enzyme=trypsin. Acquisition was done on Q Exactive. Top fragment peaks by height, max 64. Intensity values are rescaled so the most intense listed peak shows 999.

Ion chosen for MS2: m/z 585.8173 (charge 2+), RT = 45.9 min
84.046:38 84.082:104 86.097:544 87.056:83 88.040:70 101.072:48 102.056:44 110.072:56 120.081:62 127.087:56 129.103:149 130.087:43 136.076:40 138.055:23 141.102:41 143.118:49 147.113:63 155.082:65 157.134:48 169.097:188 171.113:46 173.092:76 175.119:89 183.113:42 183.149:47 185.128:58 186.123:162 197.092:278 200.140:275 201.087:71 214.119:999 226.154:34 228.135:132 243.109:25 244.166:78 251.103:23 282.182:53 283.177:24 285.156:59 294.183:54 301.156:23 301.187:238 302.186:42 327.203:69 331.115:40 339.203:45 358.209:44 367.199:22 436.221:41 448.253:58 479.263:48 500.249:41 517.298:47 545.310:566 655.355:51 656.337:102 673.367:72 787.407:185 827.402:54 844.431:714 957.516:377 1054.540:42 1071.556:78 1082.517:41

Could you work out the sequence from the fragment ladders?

From precursor m/z 585.8173 and charge 2+, the neutral mass comes to 1169.620 Da.

With water plus a proton (19.018) as the starting point, the y ladder from the C-terminus reads:
y1 147.113: +128.095 = K
y2 244.166: +97.053 = P
y3 301.187: +57.021 = G
y4 448.253: +147.066 = F
y5 545.310: +97.057 = P
y6 673.367: +128.057 = Q
y7 787.407: +114.040 = N
y8 844.431: +57.024 = G
y9 957.516: +113.085 = L/I
y10 1071.556: +114.040 = N
Difference between MH+ and the last y ion: 99.07 = V

Starting from a proton (1.007), the b series reads from the N-terminus:
b2 214.119: +213.112 = tentatively G + R, or N + V, order unknown
b3 327.203: +113.084 = L/I

The peptide assignment is VNLGNQPFGPK, for which the calculated mass is 1169.619 Da. The masses do not tell L from I, so that choice is not read from the ladders.

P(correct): 0.99
Peak identities:
214.12  b2
844.43  y8
545.31  y5
86.10  imm(L/I)
957.52  y9
197.09  b2-NH3
200.14  NL-CO internal
301.19  y3
787.41  y7
186.12  a2
129.10  y1-H2O
228.14  NL internal
84.08  imm(K-NH3)
656.34  y6-NH3
87.06  imm(N)
1071.56  y10
244.17  y2
673.37  y6
327.20  b3
155.08  GP internal
147.11  y1
120.08  imm(F)
285.16  NLG internal
448.25  y4
127.09  GP-CO internal
827.40  y8-NH3
143.12  LG-CO internal
479.26  y9 2+
101.07  imm(Q)
171.11  LG internal
130.09  y1-NH3
1054.54  y10-NH3
84.05  imm(Q-NH3)
226.15  y2-H2O
243.11  NQ internal
283.18  y3-H2O
367.20  b4-NH3